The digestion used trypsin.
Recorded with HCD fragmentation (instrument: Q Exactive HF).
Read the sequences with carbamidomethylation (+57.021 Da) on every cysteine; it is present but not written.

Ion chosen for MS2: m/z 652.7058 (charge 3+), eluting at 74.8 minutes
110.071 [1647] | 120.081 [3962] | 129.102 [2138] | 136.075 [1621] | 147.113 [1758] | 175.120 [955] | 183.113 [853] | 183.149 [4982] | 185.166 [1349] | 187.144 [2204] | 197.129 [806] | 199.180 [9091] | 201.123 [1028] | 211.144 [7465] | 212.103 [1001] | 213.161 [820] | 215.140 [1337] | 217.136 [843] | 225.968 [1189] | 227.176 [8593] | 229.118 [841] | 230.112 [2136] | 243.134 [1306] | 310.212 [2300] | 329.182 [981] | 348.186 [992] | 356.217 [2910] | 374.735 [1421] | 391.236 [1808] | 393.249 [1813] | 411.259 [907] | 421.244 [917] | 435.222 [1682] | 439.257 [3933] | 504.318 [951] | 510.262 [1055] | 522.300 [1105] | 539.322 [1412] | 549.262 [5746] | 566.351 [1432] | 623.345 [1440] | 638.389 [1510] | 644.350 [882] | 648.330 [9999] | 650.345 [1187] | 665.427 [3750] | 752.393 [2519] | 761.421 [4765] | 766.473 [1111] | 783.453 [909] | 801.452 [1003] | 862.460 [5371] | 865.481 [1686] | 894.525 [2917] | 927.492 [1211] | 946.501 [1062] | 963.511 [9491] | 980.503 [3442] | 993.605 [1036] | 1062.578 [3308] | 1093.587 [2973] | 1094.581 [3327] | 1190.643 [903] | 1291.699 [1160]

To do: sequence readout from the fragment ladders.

The precursor's neutral mass is 1955.096 Da, given m/z 652.7058 and charge 3+.

y series, C-terminal residue first, counted from water plus a proton (19.018):
y1 147.113: +128.095 = K
y3 348.186: +201.073 = perhaps N + S (order unknown)
y4 435.222: +87.036 = S
y5 549.262: +114.040 = N
y6 648.330: +99.068 = V
y7 761.421: +113.091 = L/I
y8 862.460: +101.039 = T
y9 963.511: +101.051 = T
y10 1062.578: +99.067 = V
y11 1190.643: +128.065 = Q
y12 1291.699: +101.056 = T
From the last y ion to the intact peptide (MH+): 664.40 = an open gap

b ions in order from the N-terminus, measured from a proton (1.007):
b2 227.176: +226.169 = a mass that would fit L/I + L/I
b3 356.217: +129.041 = E
b5 566.351: +210.134 = perhaps L/I + P (order unknown)
b6 665.427: +99.076 = V
b7 766.473: +101.046 = T
b8 894.525: +128.052 = Q
b9 993.605: +99.080 = V

That gives {226.169}E{210.134}VTQVTTLVNS{201.073}K; these steps do not settle the rest. Each L may be isoleucine.

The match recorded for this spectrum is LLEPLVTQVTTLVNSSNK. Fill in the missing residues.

226.169: LL, 226.168 by calculation
210.134: PL, 210.137 by calculation
201.073: SN, 201.075 by calculation
Calculated mass 1955.094 Da; observed 1955.096 Da.

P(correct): 0.99
Fragment matches:
m/z 129.102: y1-H2O+
m/z 147.113: y1+
m/z 183.113: internal-VT-H2O
m/z 183.149: internal-PL-CO
m/z 185.166: internal-LV-CO
m/z 187.144: internal-TL-CO
m/z 197.129: internal-TL-H2O
m/z 199.180: a2+
m/z 201.123: internal-VT
m/z 211.144: internal-PL
m/z 212.103: internal-TQ-H2O
m/z 213.161: internal-LV
m/z 215.140: internal-TL
m/z 227.176: b2+
m/z 230.112: internal-TQ
m/z 243.134: internal-LE
m/z 310.212: internal-PLV
m/z 329.182: internal-VTQ
m/z 348.186: y3+
m/z 356.217: b3+
m/z 411.259: internal-PLVT
m/z 435.222: y4+
m/z 439.257: internal-EPLV
m/z 539.322: internal-PLVTQ
m/z 549.262: y5+
m/z 566.351: b5+
m/z 638.389: internal-PLVTQV
m/z 648.330: y6+
m/z 665.427: b6+
m/z 761.421: y7+
m/z 766.473: b7+
m/z 862.460: y8+
m/z 865.481: y16++
m/z 894.525: b8+
m/z 946.501: y9-NH3+
m/z 963.511: y9+
m/z 993.605: b9+
m/z 1062.578: y10+
m/z 1190.643: y11+
m/z 1291.699: y12+